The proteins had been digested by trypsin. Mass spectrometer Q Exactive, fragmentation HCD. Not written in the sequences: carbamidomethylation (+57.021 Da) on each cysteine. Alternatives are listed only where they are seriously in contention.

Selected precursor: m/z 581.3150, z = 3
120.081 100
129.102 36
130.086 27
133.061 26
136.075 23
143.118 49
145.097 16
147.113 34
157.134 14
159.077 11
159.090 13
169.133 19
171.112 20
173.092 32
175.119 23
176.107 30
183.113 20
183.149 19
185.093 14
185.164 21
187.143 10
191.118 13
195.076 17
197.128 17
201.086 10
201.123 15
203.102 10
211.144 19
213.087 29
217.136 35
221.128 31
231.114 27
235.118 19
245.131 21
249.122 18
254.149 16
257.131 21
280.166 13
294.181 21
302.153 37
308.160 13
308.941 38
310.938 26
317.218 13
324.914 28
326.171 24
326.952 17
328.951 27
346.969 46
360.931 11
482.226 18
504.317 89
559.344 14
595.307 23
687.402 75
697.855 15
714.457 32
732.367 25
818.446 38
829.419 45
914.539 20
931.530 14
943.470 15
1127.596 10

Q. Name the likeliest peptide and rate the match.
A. GLMLVTALNPHIGYDK
Reliability: very strong, 99%

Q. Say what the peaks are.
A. 129.102 -> y1-H2O, 130.086 -> y1-NH3, 136.075 -> immonium Y, 143.118 -> a2, 147.113 -> y1, 171.112 -> b2, 302.153 -> b3, 482.226 -> y4, 595.307 -> y5, 732.367 -> y6, 829.419 -> y7, 943.470 -> y8

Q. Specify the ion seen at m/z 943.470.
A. It is y8 at m/z 943.470: the last 8 residues (NPHIGYDK), charge 1+.

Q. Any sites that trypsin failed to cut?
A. None were missed.